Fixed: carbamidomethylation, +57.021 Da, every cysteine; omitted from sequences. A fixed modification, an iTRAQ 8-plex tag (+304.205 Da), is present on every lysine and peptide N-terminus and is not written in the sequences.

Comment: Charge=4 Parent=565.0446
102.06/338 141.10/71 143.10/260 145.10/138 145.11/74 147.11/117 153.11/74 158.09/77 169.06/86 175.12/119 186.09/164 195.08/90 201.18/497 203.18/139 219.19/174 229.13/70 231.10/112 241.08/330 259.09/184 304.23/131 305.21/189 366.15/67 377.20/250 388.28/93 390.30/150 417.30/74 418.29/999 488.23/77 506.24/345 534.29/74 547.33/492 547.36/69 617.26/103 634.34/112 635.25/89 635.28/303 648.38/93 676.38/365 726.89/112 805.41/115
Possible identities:
- LEEEGQSLKEEMAR | confident
PTMs: only the fixed ones
Chemical formula: C81[13C]14H161N25[15N]2O33S
Precursor mass error: -17.2 ppm
Explained intensity: 57%
Bonds covered: 10 of 13
Protein: Glial fibrillary acidic protein (Gfap, P47819)
Neutral mass: 2256.149 Da
Residues the ladder does not order: G5-Q6, S7-L8, M12-A13
Assignments:
y1	175.12
y3	377.20
y4	506.24
y5	635.28
y6^2	534.29
y8^2	634.34
y10^2	726.89
b1	418.29
b2	547.33
b3	676.38
b4	805.41
y1-NH3	158.09
y2-NH3	229.13
y4-H2O	488.23
y5-H2O	617.26
a1	390.30
a3	648.38
internal-GQ	186.09
whole tag	305.21

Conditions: Biological source: Rattus norvegicus. Experimental condition: strain: Sprague-Dawley; material: whole brain tissue; time: 24 h after surgery; mixed groups: cecal ligation and puncture sepsis and sham surgery. Proteolysis was carried out with trypsin. Data were collected on TripleTOF 5600.